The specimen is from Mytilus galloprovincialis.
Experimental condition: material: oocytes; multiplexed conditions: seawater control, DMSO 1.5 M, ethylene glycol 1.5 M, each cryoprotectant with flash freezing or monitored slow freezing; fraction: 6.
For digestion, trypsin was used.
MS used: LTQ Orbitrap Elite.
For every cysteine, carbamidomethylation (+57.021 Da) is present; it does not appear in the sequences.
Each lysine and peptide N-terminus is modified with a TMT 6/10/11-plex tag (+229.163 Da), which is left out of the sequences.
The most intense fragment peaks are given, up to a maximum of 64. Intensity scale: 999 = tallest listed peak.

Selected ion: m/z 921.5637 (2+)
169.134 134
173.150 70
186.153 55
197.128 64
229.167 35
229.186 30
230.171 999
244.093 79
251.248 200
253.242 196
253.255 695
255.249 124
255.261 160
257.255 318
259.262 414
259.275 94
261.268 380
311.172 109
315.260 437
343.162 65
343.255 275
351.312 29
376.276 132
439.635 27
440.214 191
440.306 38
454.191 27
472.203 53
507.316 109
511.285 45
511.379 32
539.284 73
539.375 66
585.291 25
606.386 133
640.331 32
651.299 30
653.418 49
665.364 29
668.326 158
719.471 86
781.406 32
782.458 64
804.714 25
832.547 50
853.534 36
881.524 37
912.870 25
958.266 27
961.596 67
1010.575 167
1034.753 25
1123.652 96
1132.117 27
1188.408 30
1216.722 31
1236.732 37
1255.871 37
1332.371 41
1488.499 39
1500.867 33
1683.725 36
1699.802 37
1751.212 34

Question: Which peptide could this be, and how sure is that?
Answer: LPVNEVELLVMK
Reliability: high

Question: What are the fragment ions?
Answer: 230.171 -> whole tag | 315.260 -> a1 | 343.255 -> b1 | 440.214 -> internal PVNE | 1010.575 -> b7 | 668.326 -> internal PVNEVE | 606.386 -> y3 | 376.276 -> y1 | 311.172 -> internal PVN | 507.316 -> y2 | 1123.652 -> b8 | 719.471 -> y4 | 539.284 -> internal PVNEV | 961.596 -> y6 | 539.375 -> b3 | 343.162 -> internal VNE | 782.458 -> b5 | 472.203 -> internal NEVE | 832.547 -> y5 | 653.418 -> b4 | 440.306 -> b2 | 1236.732 -> b9 | 881.524 -> b6 | 853.534 -> a6 | 511.379 -> a3

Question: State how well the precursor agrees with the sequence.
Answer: The m/z calculates to 921.5624, so the error is +1.4 ppm.

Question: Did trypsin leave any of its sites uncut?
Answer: Zero.